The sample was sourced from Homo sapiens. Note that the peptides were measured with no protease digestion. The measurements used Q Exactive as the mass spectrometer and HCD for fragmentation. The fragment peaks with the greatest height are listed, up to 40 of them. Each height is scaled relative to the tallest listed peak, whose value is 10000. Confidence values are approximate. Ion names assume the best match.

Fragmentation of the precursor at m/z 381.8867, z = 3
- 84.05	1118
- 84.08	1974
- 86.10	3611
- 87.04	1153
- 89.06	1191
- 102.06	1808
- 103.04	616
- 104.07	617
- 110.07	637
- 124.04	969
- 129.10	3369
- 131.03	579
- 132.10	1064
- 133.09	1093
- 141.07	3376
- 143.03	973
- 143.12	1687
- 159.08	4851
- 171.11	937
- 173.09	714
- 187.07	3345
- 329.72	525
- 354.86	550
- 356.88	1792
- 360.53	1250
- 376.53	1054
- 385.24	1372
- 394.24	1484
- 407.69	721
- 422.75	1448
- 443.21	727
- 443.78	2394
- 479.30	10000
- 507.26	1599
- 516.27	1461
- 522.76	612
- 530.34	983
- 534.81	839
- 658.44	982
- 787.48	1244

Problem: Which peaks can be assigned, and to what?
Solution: 479.30 y8^2+ | 159.08 a2 | 86.10 immonium L/I | 187.07 b2 | 443.78 y7^2+ | 84.08 immonium K-NH3 | 102.06 immonium E | 143.12 int AV-CO | 394.24 y6^2+ | 385.24 y6-H2O^2+ | 787.48 y6 | 84.05 immonium E-H2O | 132.10 y1 | 530.34 y4 | 658.44 y5 | 171.11 int AV | 534.81 y9-H2O^2+ | 329.72 y5^2+

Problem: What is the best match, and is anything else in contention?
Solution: GEAVEKNKRL (firm, 99%)

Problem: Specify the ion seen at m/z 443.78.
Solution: Peak at m/z 443.78, assigned y7^2+: the last 7 residues (VEKNKRL), charge 2+.

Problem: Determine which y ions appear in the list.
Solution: y1, y4, y5, y6, y7 and y8.

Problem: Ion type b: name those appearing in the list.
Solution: b2.